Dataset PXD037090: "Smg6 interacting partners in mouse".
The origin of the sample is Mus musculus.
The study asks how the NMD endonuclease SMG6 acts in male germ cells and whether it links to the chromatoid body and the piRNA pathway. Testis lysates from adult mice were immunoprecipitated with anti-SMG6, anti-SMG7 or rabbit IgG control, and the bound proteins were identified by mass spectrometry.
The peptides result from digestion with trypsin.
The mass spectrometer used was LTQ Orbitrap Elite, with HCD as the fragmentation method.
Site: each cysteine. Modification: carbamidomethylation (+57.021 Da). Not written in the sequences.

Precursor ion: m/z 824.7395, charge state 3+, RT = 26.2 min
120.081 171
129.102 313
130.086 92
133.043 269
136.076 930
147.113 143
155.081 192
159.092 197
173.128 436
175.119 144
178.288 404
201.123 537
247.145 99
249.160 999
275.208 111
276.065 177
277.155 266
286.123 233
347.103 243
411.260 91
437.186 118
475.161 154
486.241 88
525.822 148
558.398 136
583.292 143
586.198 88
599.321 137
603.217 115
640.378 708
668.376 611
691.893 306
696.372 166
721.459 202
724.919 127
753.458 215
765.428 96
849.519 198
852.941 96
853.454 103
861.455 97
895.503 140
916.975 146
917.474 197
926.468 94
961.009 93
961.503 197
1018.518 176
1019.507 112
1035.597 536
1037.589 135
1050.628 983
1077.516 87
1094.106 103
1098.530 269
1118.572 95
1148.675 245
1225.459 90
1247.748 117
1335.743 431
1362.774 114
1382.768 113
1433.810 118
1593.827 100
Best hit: YLCDAQQCADVIWQYGLLKK [99%]
Modifications: only the fixed ones; Elemental formula: C111H170N28O32S2; Theoretical neutral mass: 2471.1977 Da; Matched intensity: 46%; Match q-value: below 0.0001; Stretches of unproven order: Y1-L2, A5-Q6, Q7-C8, G16-L18
Peaks accounted for: 129.102 is y1-H2O, 130.086 is y1-NH3, 133.043 is immonium C(cam), 136.076 is immonium Y, 147.113 is y1, 159.092 is immonium W, 249.160 is a2, 275.208 is y2, 277.155 is b2, 347.103 is int(CDA), 437.186 is b3, 475.161 is int(CDAQ), 558.398 is y5, 721.459 is y6, 849.519 is y7, 852.941 is y14-NH3++, 861.455 is y14++, 916.975 is y15-NH3++, 917.474 is y15-NH3++ isotope, 961.009 is y16++, 961.503 is y16++ isotope, 1018.518 is y17++, 1035.597 is y8, 1098.530 is y18++, 1148.675 is y9, 1225.459 is b10, 1247.748 is y10, 1362.774 is y11, 1433.810 is y12